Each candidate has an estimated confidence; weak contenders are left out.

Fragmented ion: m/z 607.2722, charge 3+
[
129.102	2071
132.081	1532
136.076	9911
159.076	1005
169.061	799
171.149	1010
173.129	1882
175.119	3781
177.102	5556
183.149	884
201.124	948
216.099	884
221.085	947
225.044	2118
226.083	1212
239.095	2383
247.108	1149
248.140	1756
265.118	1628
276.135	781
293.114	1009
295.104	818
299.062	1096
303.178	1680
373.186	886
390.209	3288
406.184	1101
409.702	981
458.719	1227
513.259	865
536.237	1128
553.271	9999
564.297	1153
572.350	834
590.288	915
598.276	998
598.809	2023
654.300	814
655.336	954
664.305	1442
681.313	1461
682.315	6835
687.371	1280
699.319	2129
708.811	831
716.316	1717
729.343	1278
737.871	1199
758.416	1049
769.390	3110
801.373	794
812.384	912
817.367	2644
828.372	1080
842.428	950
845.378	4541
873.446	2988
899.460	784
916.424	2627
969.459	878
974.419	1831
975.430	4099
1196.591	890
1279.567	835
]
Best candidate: [Carbamidomethyl]-FAQHGTFEYEYSQR
Match confidence: more likely than not
Explained peaks: 136.08 (imm. Y), 159.08 (GT internal), 175.12 (y1), 177.10 (a1), 216.10 (SQ internal), 248.14 (a2), 265.12 (EY-CO internal), 276.14 (b2), 293.11 (EY internal), 303.18 (y2), 373.19 (y3-NH3), 390.21 (y3), 553.27 (y4), 598.28 (b5), 664.31 (y5-H2O), 681.31 (b6-H2O), 682.32 (y5), 699.32 (b6), 708.81 (y11^2), 828.37 (b7-H2O), 845.38 (y6), 974.42 (y7), 975.43 (b8), 1279.57 (y10)

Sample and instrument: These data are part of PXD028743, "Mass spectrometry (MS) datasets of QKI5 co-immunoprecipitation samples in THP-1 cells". Sample from Homo sapiens. Conditions of this sample: strain: THP-1; material: nuclear lysate; treatment: anti-QKI5 immunoprecipitation. The digestion used trypsin. Acquired on Q Exactive with HCD.